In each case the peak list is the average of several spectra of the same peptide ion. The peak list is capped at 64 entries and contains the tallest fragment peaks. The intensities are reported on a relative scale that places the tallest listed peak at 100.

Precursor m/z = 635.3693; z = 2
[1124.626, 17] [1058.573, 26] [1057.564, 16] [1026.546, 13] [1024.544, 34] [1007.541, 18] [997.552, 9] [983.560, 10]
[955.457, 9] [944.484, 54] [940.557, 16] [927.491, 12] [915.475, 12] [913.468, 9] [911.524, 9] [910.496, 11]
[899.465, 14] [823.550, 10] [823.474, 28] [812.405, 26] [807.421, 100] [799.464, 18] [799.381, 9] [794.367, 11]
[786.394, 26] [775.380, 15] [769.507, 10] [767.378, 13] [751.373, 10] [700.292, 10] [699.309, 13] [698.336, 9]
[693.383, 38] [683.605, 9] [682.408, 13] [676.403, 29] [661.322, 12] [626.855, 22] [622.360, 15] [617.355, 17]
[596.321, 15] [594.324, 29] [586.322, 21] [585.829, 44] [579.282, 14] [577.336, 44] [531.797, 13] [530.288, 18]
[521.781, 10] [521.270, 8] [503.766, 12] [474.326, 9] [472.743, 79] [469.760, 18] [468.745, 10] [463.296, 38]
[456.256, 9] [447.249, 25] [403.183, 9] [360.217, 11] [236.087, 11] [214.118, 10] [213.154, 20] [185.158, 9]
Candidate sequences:
1. VLLHNVFSNVK (firm, 99%)
Mods: none; Chemical formula: C59H96N16O15; Share of listed intensity explained: 55%; Cleavages seen: 9 of 10; Residues the ladder does not order: V10-K11
Ion assignments: a2 (185.158), b2 (213.154), int. NV (214.118), y3 (360.217), y4 (447.249), b4 (463.296), y8++ (472.743), b9-H2O++ (503.766), b5 (577.336), y10++ (585.829), y10++ M+1 (586.322), y5 (594.324), precursor-NH3++ (626.855), b6 (676.403), y6 (693.383), y7 (807.421), b7 (823.474), b8 (910.496), y8 (944.484), b9 (1024.544), y9 (1057.564)

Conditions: Species sampled: Zea mays. Fragmentation method: CID.